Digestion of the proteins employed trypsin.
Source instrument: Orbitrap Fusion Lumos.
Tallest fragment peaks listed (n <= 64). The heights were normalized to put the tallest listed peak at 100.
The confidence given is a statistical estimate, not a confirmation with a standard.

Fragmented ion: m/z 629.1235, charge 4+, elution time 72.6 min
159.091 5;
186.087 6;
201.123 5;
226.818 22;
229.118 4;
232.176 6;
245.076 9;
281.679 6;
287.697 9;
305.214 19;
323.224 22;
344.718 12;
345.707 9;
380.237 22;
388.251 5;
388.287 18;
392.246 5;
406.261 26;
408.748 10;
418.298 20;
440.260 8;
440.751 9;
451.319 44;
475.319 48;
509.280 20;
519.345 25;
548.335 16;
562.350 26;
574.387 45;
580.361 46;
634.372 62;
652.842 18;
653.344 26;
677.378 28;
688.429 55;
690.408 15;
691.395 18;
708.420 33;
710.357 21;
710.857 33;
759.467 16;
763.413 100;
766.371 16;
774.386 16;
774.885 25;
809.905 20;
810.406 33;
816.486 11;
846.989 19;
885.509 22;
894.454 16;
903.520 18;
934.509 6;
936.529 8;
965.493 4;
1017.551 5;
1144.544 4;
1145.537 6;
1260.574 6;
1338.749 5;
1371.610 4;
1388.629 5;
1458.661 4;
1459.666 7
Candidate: [+304.2071]-IGVNAGSLEK[+304.2071]DLQEK[+304.2071] (prob. 0.99)
PTMs: a TMTpro tag on the N-terminus, a TMTpro tag on K10 and a TMTpro tag on K15 | Calculated mass: 2512.4682 Da | Mass error: -1.3 ppm | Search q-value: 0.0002
Marked peaks: y2-H2O++ = 281.679, intact tag = 305.214, y3-H2O++ = 345.707, b1 = 418.298, y1 = 451.319, b2 = 475.319, y2-H2O = 562.350, b3 = 574.387, y2 = 580.361, EK[+304.2071]D internal = 677.378, b4 = 688.429, y3-H2O = 690.408, y3-NH3 = 691.395, y3 = 708.420, b5 = 759.467, b6 = 816.486, b11++ = 846.989, b7-H2O = 885.509, b7 = 903.520, y5 = 936.529